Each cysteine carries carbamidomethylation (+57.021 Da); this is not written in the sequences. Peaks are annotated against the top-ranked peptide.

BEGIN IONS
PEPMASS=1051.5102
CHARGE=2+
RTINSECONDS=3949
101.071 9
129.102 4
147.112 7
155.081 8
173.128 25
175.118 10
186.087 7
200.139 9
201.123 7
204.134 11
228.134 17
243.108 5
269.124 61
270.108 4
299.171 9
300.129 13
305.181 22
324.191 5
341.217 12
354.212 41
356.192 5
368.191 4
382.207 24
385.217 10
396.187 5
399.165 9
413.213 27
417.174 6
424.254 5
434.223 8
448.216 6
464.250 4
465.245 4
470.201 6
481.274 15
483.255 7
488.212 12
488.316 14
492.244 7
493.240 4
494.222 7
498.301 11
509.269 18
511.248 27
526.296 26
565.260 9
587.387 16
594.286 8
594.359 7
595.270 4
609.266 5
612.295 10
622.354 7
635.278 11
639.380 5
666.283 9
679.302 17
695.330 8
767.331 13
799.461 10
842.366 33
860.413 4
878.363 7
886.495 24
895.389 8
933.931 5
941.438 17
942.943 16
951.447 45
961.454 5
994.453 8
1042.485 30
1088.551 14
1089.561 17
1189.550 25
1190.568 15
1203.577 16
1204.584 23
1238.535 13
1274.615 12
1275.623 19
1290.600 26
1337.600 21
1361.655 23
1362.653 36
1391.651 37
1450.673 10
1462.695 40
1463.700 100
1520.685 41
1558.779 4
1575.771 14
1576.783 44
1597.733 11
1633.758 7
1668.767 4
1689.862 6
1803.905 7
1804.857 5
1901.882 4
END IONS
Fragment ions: no assignments
Candidate: not identified
Observed mass: 2101.006 Da

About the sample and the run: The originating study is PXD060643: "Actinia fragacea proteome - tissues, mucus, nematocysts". Material from Actinia fragacea was analysed. Experimental condition: material: nematocysts; extract: SDT buffer protein extract, trypsin digest. Digest: trypsin. Acquisition was done on Q Exactive HF.